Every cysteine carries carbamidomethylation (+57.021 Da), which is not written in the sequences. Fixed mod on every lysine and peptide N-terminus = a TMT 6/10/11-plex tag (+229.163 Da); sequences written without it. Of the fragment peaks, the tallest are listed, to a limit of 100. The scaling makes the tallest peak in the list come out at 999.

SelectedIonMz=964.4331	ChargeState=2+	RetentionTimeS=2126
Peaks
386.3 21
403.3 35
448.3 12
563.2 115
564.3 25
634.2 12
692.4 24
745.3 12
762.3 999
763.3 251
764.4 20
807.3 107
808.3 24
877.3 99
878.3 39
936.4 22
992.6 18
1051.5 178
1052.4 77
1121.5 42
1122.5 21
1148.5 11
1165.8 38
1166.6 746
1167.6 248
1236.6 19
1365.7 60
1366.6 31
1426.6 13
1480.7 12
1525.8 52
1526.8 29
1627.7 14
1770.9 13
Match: AFDEDEDDPYVPMR
Certainty: 0.99
Formula: C81[13C]4H123N18[15N]O30S; Calculated monoisotopic mass: 1926.8508 Da; Matched intensity: 95%; Bond coverage: 9 of 13; Protein: Insulin receptor substrate 4 (IRS4, O14654); Taxon: Homo sapiens; Measured neutral mass: 1926.852 Da; Stretches of unproven order: A1-F2, P9-Y10, P12-R14
What each peak is:
y6+	762.3
b8+	1166.6
y6+ isotope	763.3
b8+ isotope	1167.6
b7+	1051.5
b3+	563.2
b5+	807.3
y7+	877.3
b7+ isotope	1052.4
y11+	1365.7
b11+	1525.8
y9+	1121.5
y7+ isotope	878.3
y3+	403.3
y11+ isotope	1366.6
b11+ isotope	1526.8
b3+ isotope	564.3
b5+ isotope	808.3
b4+	692.4
b6+	936.4
y3-NH3+	386.3
y9+ isotope	1122.5
b10+	1426.6
b2+	448.3
b8-H2O+	1148.5

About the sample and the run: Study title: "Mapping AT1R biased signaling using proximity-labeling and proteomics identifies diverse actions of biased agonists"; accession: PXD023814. The sample was obtained from Homo sapiens. Doxycycline-induced AT1R-APEX cells, biotin-phenol/H2O2 labeling, TCA precipitation, streptavidin enrichment, LysC/trypsin on-bead digestion, SL-TMT labeling and pooling, Sep-Pak C18; Orbitrap Fusion / Fusion Lumos LC-MS/MS. Sample details: material: cells (streptavidin-enriched proximity-labeled proteins); genotype: doxycycline-inducible AT1R-APEX overexpression; extract: biotin-streptavidin enrichment; method: TMT multiplexed labeling, Orbitrap. Peptides were generated by digestion with trypsin. Fragmentation method: CID. MS2 resolution: low (0.5 m/z tolerance).